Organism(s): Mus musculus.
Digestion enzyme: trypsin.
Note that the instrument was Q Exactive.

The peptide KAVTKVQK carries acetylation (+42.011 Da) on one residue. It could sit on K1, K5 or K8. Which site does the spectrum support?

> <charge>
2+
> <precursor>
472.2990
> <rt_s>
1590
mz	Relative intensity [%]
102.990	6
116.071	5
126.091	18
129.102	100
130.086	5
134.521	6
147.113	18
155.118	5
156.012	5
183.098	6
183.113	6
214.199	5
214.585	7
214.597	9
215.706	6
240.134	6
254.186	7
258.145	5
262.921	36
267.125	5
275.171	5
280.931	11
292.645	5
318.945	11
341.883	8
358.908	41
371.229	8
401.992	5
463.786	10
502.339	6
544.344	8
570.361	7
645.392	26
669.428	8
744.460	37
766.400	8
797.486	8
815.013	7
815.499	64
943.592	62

The position is K5, as in KAVTK(ac)VQK. For y1 at 147.113, b5 at 570.361 and b6 at 669.428, K5 gives a match and placement on K8 gives none. ion(s): y5 at 645.392, y6 at 744.460 and y7 at 815.499 | fits: K5 | does not fit: K1.

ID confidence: confident, 99%
Interpreted peaks:
ion	m/z
Imm-K(ac)-NH3	126.09
y1-H2O	129.10
y1-NH3	130.09
y1	147.11
b2-NH3	183.11
y2-NH3	258.15
y2	275.17
int VTK(ac)	371.23
precursor-NH3^2+	463.79
y4	544.34
b5	570.36
y5	645.39
b6	669.43
y6	744.46
b7	797.49
y7	815.50
precursor	943.59